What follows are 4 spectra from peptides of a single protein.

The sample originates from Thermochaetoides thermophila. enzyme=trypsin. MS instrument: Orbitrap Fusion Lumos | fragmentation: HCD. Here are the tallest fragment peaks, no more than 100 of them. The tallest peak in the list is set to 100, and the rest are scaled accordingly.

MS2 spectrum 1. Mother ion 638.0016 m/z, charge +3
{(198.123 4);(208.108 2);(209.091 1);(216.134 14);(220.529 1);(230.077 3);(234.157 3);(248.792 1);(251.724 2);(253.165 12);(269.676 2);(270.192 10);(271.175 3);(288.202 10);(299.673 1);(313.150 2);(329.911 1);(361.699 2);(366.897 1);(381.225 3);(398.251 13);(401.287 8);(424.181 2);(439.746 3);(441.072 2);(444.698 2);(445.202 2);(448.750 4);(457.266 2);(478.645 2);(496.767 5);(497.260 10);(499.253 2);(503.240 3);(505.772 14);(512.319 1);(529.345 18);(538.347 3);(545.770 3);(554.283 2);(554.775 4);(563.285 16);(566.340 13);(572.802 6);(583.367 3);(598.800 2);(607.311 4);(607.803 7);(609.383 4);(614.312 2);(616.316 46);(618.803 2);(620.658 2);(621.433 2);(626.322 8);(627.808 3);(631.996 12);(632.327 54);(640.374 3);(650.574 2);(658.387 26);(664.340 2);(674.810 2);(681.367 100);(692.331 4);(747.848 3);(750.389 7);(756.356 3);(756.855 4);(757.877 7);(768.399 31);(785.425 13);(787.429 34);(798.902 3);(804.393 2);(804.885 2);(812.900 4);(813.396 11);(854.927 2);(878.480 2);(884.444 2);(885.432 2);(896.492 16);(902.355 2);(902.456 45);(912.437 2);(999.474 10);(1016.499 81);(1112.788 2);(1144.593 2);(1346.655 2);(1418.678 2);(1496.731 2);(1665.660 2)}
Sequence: LRQPADSKNDEEQIIR (confidence 0.99)
Labelled peaks: 288.202 (y2 +IR), 401.287 (y3 +I), 529.345 (y4 +Q), 658.387 (y5 +E), 787.429 (y6 +E), 902.456 (y7 +D), 1016.499 (y8 +N), 1144.593 (y9 +K), 572.802 (y9(2+)), 616.316 (y10(2+) +S), 1346.655 (y11 +D), 757.877 (y13(2+) +PA), 270.192 (b2 +LR), 398.251 (b3 +Q), 566.340 (b5 +PA), 681.367 (b6 +D), 768.399 (b7 +S), 896.492 (b8 +K), 448.750 (b8(2+)), 505.772 (b9(2+) +N), 563.285 (b10(2+) +D), 627.808 (b11(2+) +E), 692.331 (b12(2+) +E), 756.356 (b13(2+) +Q), 812.900 (b14(2+) +I), 271.175 (y2-NH3), 512.319 (y4-NH3), 640.374 (y5-H2O), 884.444 (y7-H2O), 885.432 (y7-NH3), 999.474 (y8-NH3), 607.311 (y10-H2O(2+)), 607.803 (y10-NH3(2+)), 1496.731 (y13-H2O), 813.396 (y14-NH3(2+)), 253.165 (b2-NH3), 381.225 (b3-NH3), 664.340 (b6-NH3), 750.389 (b7-H2O), 878.480 (b8-H2O), 439.746 (b8-H2O(2+)), 496.767 (b9-H2O(2+)), 497.260 (b9-NH3(2+)), 554.283 (b10-H2O(2+)), 554.775 (b10-NH3(2+)), 618.803 (b11-H2O(2+)), 747.848 (b13-NH3(2+)), 804.393 (b14-NH3(2+)), 538.347 (a5), 631.996 (precursor-H2O(3+)), 632.327 (precursor-NH3(3+)), 198.123 (internal-SK-H2O), 216.134 (internal-SK), 230.077 (internal-ND), 445.202 (internal-DSKN), 499.253 (internal-PADSK), 756.855 (b13(2+) 13C)

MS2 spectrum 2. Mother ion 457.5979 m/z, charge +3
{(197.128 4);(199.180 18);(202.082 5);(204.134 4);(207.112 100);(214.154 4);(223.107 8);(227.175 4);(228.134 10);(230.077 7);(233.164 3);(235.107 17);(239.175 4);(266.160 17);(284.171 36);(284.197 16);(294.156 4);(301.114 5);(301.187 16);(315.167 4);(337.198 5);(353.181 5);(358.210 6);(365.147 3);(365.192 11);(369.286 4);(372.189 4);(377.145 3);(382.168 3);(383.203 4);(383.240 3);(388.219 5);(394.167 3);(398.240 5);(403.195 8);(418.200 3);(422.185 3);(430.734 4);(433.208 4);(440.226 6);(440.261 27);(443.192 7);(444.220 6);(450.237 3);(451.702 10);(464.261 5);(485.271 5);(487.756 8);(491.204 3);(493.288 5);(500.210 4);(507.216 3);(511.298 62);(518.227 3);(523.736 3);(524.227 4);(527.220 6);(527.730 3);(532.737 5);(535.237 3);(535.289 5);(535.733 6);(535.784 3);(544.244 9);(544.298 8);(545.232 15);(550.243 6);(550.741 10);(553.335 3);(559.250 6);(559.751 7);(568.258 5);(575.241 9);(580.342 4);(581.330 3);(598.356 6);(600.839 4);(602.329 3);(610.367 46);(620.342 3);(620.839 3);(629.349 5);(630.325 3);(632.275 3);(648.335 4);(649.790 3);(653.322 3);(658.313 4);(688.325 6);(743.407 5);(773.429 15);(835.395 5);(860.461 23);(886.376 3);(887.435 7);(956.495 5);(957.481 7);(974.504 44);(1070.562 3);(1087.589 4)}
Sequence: LGLINSYVAGVHK (confidence 0.99)
Labelled peaks: 284.171 (y2 +HK), 383.240 (y3 +V), 440.261 (y4 +G), 511.298 (y5 +A), 610.367 (y6 +V), 773.429 (y7 +Y), 860.461 (y8 +S), 430.734 (y8(2+)), 974.504 (y9 +N), 487.756 (y9(2+)), 1087.589 (y10 +I), 544.298 (y10(2+)), 600.839 (y11(2+) +L), 629.349 (y12(2+) +G), 284.197 (b3 +LGL), 598.356 (b6 +INS), 266.160 (y2-H2O), 956.495 (y9-H2O), 957.481 (y9-NH3), 1070.562 (y10-NH3), 535.289 (y10-H2O(2+)), 535.784 (y10-NH3(2+)), 620.342 (y12-H2O(2+)), 620.839 (y12-NH3(2+)), 580.342 (b6-H2O), 581.330 (b6-NH3), 743.407 (b7-H2O), 199.180 (internal-LI-CO), 202.082 (internal-NS), 227.175 (internal-LI), 228.134 (internal-IN), 294.156 (internal-GVH), 315.167 (internal-INS), 365.147 (internal-NSY), 365.192 (internal-AGVH), 398.240 (internal-GLIN)

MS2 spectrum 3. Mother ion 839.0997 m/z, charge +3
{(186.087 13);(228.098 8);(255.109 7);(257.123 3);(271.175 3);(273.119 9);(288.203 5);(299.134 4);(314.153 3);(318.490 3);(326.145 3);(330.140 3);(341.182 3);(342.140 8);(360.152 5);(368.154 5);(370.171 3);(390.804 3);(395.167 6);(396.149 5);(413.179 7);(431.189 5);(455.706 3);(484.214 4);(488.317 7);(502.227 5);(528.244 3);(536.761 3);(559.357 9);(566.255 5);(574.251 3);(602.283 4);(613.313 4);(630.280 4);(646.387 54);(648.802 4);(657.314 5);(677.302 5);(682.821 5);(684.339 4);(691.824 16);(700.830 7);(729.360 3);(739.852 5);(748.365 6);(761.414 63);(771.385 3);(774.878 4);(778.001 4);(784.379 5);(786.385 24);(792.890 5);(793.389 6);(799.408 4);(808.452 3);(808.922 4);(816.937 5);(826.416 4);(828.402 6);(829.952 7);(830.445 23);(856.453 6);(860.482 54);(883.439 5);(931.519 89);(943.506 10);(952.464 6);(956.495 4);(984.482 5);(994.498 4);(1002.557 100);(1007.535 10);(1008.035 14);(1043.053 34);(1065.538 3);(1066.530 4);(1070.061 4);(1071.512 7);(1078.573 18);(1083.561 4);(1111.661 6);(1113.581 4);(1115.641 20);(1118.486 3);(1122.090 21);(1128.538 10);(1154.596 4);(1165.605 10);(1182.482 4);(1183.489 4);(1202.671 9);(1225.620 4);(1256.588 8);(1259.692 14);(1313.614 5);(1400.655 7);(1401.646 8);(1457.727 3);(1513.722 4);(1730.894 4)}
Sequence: GGASSAAQRPTSGQGSLAAVDSASILR (confidence 0.99)
Labelled peaks: 288.203 (y2 +LR), 488.317 (y4 +SI), 559.357 (y5 +A), 646.387 (y6 +S), 761.414 (y7 +D), 860.482 (y8 +V), 931.519 (y9 +A), 1002.557 (y10 +A), 1115.641 (y11 +L), 1202.671 (y12 +S), 1259.692 (y13 +G), 816.937 (y17(2+)), 943.506 (y19(2+) +RP), 1007.535 (y20(2+) +Q), 1043.053 (y21(2+) +A), 1078.573 (y22(2+) +A), 1122.090 (y23(2+) +S), 1165.605 (y24(2+) +S), 186.087 (b3 +GGA), 273.119 (b4 +S), 360.152 (b5 +S), 431.189 (b6 +A), 502.227 (b7 +A), 630.280 (b8 +Q), 786.385 (b9 +R), 883.439 (b10 +P), 984.482 (b11 +T), 1071.512 (b12 +S), 1128.538 (b13 +G), 1256.588 (b14 +Q), 1313.614 (b15 +G), 657.314 (b15(2+)), 1400.655 (b16 +S), 700.830 (b16(2+)), 1513.722 (b17 +L), 792.890 (b18(2+) +A), 828.402 (b19(2+) +A), 271.175 (y2-NH3), 856.453 (y18-H2O(2+)), 1070.061 (y22-NH3(2+)), 1113.581 (y23-NH3(2+)), 255.109 (b4-H2O), 342.140 (b5-H2O), 413.179 (b6-H2O), 484.214 (b7-H2O), 648.802 (b15-NH3(2+)), 691.824 (b16-H2O(2+)), 748.365 (b17-H2O(2+)), 784.379 (b18-NH3(2+)), 956.495 (a11), 330.140 (internal-SGQG), 528.244 (internal-PTSGQG), 793.389 (b18(2+) 13C), 1008.035 (y20(2+) 13C), 1401.646 (b16 13C)

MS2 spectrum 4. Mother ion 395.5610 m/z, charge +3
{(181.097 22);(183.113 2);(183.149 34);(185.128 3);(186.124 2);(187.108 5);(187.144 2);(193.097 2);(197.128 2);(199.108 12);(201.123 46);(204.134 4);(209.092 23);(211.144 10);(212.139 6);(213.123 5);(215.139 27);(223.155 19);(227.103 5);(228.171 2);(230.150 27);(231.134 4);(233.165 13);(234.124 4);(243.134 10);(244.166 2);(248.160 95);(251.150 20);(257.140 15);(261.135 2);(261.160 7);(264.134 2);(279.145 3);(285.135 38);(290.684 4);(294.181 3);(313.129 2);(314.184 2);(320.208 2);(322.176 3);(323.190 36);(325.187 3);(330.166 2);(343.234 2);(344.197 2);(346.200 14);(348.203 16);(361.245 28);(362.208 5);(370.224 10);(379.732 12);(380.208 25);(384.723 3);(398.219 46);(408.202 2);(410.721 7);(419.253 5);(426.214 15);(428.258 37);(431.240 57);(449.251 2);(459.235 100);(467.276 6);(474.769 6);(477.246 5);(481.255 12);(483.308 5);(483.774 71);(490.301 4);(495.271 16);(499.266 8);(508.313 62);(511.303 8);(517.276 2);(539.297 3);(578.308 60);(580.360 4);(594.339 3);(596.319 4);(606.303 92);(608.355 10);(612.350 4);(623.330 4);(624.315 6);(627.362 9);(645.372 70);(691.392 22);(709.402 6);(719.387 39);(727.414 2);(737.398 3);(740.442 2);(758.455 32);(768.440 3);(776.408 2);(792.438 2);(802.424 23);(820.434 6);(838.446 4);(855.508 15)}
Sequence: SIEPLHFITK (confidence 0.99)
Labelled peaks: 248.160 (y2 +TK), 361.245 (y3 +I), 508.313 (y4 +F), 645.372 (y5 +H), 323.190 (y5(2+)), 758.455 (y6 +L), 379.732 (y6(2+)), 855.508 (y7 +P), 428.258 (y7(2+)), 201.123 (b2 +SI), 330.166 (b3 +E), 230.150 (y2-H2O), 231.134 (y2-NH3), 343.234 (y3-H2O), 490.301 (y4-H2O), 627.362 (y5-H2O), 314.184 (y5-H2O(2+)), 740.442 (y6-H2O), 419.253 (y7-H2O(2+)), 483.774 (y8-H2O(2+)), 183.113 (b2-H2O), 344.197 (internal-FIT-H2O), 348.203 (internal-PLH), 362.208 (internal-FIT), 398.219 (internal-LHF), 477.246 (internal-EPLH), 495.271 (internal-PLHF), 499.266 (internal-HFIT), 511.303 (internal-LHFI), 608.355 (internal-PLHFI), 709.402 (internal-PLHFIT)

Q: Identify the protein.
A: Exocyst complex protein EXO70 (CTHT_0034090, G0S641, Chaetomium thermophilum).

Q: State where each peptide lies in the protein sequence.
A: LRQPADSKNDEEQIIR (82-97), SIEPLHFITK (163-172), LGLINSYVAGVHK (187-199), GGASSAAQRPTSGQGSLAAVDSASILR (536-562).

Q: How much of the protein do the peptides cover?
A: 66/648 residues (10%).